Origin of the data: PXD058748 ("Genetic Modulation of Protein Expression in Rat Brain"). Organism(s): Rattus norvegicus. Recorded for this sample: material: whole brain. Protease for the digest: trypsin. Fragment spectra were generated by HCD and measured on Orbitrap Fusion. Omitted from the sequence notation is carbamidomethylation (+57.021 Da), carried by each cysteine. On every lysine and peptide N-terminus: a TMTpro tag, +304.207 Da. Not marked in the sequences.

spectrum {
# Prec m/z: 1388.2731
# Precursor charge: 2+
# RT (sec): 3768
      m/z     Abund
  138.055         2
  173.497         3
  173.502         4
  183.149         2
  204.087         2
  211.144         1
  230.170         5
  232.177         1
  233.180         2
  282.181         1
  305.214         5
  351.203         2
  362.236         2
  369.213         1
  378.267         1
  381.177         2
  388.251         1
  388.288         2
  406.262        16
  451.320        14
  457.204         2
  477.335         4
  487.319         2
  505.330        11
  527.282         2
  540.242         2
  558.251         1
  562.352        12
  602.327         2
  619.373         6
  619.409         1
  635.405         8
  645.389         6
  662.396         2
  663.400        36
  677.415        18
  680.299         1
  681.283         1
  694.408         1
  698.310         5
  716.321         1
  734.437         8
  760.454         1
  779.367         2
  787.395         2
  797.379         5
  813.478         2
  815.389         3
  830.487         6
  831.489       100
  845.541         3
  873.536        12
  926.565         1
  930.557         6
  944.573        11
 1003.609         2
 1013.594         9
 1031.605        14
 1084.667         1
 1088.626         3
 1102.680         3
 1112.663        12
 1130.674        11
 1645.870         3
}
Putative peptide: TVGTPIASVPGSTNTGTVPGPEK (0.90); alternatively TVGTPIASVPGSTNTTGVPGPEK (0.05)
Modified residues: only the fixed ones
Error: +0.2 ppm
Matched intensity: 83%
Species: Rattus norvegicus
Residues whose order the peaks leave open: P10-T15, G16-T17, P21-E22
Labelled peaks for the first candidate: y_5 at 831.489 | b_4 at 663.400 | y_3 at 677.415 | b_1 at 406.262 | y_1 at 451.320 | b_8 at 1031.605 | b_6 at 873.536 | b_3 at 562.352 | b_9-H2O at 1112.663 | b_2 at 505.330 | b_9 at 1130.674 | b_7 at 944.573 | b_8-H2O at 1013.594 | y_4 at 734.437 | a_4 at 635.405 | b_4-H2O at 645.389 | y_6 at 930.557 | tag ion at 305.214 | a_2 at 477.335 | a_6 at 845.541 | y_8 at 1088.626 | y_14 at 1645.870 | a_9 at 1102.680 | y_5-H2O at 813.478 | VPGP internal at 351.203 | b_2-H2O at 487.319 | PGPE internal at 381.177 | PGSTN internal at 457.204 | PI-CO internal at 183.149 | a_8 at 1003.609 | PIA internal at 282.181 | PGSTNT internal at 558.251 | a_1 at 378.267 | b_5 at 760.454 | GTPI internal at 369.213 | b_7-H2O at 926.565 | PI internal at 211.144